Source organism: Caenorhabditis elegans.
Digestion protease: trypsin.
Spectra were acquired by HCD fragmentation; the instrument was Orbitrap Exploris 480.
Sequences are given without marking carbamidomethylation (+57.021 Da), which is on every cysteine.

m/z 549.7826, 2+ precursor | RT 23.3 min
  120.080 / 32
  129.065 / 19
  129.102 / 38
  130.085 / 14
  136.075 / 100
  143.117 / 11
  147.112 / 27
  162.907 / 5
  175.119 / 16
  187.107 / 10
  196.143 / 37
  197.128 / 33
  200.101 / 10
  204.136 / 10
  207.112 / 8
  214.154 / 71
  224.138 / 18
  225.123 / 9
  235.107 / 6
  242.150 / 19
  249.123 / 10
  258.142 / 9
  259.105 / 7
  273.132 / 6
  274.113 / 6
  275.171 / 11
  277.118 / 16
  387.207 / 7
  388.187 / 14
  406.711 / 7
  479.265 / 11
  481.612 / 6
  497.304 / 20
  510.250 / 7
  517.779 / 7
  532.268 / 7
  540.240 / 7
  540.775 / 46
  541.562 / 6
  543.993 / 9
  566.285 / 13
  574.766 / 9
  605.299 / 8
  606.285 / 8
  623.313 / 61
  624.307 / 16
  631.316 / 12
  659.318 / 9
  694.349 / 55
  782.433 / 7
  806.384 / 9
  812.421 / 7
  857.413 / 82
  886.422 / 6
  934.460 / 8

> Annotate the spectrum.
- y1 +K, 147.112
- y2 +Q, 275.171
- y4 +GF, 479.265
- y5 +S, 566.285
- y6 +G, 623.313
- y7 +A, 694.349
- y8 +Y, 857.413
- b2 +QI, 242.150
- y1-H2O, 129.102
- y1-NH3, 130.085
- y2-NH3, 258.142
- y6-H2O, 605.299
- y6-NH3, 606.285
- b2-H2O, 224.138
- b2-NH3, 225.123
- b3-H2O, 387.207
- b3-NH3, 388.187
- b7-H2O, 659.318
- b8-H2O, 806.384
- a2, 214.154
- precursor-H2O++, 540.775
- int AG, 129.065
- int YA-CO, 207.112
- int YA, 235.107
- Imm-F, 120.080
- Imm-Y, 136.075

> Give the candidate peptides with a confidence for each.
QIYAGSGFQK
Match confidence: 0.99

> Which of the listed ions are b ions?
b2.

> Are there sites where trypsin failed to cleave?
No, none.

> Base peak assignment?
The annotation at m/z 136.075 is Imm-Y, which stands for the immonium ion of tyrosine.